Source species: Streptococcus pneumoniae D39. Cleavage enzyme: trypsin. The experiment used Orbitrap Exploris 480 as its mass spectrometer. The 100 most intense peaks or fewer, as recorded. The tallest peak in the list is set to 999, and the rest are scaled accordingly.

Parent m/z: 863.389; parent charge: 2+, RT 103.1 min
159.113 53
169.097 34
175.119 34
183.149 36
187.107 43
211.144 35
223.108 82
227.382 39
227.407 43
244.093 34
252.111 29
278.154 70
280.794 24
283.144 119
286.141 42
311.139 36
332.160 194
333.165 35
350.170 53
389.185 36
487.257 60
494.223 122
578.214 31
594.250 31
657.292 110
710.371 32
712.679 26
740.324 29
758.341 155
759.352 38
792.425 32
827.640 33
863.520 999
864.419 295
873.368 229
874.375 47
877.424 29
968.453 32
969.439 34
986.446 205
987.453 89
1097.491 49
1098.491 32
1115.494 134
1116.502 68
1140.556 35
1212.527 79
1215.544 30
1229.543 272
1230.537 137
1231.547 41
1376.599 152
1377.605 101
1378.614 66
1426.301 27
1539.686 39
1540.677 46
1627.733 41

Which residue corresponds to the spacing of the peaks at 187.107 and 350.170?
The interval measures 163.063 and matches tyrosine (Y), residue mass 163.063.

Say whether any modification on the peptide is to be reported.
Modifications to report: none.

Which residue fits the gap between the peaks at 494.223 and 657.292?
The spacing of 163.069 matches tyrosine (Y), whose residue mass is 163.063.

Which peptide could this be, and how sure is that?
VSYFNELDTYSEMK
Probability correct: 0.99
Not ruled out: none in contention

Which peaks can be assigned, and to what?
[(278.154, "y2"), (494.223, "y4"), (657.292, "y5"), (758.341, "y6"), (873.368, "y7"), (986.446, "y8"), (1115.494, "y9"), (1229.543, "y10"), (1376.599, "y11"), (1539.686, "y12"), (187.107, "b2"), (350.170, "b3"), (740.324, "b6"), (968.453, "b8"), (389.185, "y3-H2O"), (969.439, "y8-NH3"), (1097.491, "y9-H2O"), (1212.527, "y10-NH3"), (169.097, "b2-H2O"), (332.160, "b3-H2O"), (594.250, "b5-NH3"), (1215.544, "b10-NH3"), (159.113, "a2"), (244.093, "int(NE)"), (283.144, "int(YF-CO)"), (311.139, "int(YF)"), (333.165, "b3-H2O iso1"), (874.375, "y7 iso1"), (987.453, "y8 iso1"), (1098.491, "y9-H2O iso1"), (1116.502, "y9 iso1"), (1230.537, "y10 iso1"), (1231.547, "y10 iso2"), (1377.605, "y11 iso1"), (1378.614, "y11 iso2"), (1540.677, "y12 iso1")]

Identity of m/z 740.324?
The annotation at m/z 740.324 is b6, which stands for the first 6 residues (VSYFNE), charge 1+.

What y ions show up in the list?
y2, y4, y5, y6, y7, y8, y9, y10, y11 and y12.

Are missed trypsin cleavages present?
No, none.

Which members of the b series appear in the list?
b2, b3, b6 and b8.